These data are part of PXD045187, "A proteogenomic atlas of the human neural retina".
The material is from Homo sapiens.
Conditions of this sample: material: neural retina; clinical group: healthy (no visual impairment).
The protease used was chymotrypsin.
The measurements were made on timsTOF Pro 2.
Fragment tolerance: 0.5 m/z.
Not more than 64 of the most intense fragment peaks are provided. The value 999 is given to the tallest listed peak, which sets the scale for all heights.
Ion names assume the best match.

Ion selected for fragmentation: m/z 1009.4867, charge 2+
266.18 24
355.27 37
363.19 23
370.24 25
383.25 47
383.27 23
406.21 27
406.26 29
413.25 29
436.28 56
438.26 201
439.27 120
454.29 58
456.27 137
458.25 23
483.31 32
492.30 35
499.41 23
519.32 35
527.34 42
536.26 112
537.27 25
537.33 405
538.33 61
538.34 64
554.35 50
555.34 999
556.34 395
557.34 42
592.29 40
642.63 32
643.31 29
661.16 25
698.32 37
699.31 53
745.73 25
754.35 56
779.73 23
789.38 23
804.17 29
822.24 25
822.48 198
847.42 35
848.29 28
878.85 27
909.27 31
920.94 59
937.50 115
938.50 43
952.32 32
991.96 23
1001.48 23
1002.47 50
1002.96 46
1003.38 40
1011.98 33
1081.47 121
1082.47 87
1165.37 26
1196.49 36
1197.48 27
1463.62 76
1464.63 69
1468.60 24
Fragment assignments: y6 698.32, y10 1081.47, y11 +D 1196.49, y14 +PGL 1463.62, b5 456.27, b6 +V 555.34, b9 +PGL 822.48, b10 +D 937.50, y3-17 406.26, y4-18 492.30, b5-18 438.26, b6-18 537.33, a6 527.34, b6 13C 556.34, b10 13C 938.50, y10 13C 1082.47, y11 13C 1197.48, y14 13C 1464.63
Ranking:
1) ATPSVVPGLDPGTQTSSQEF, probability 90%
Elemental formula: C87H136N22O33; Monoisotopic mass: 2016.9640 Da; Matched intensity: 63%; Cleavages seen: 5 of 19; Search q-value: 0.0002; Species: Homo sapiens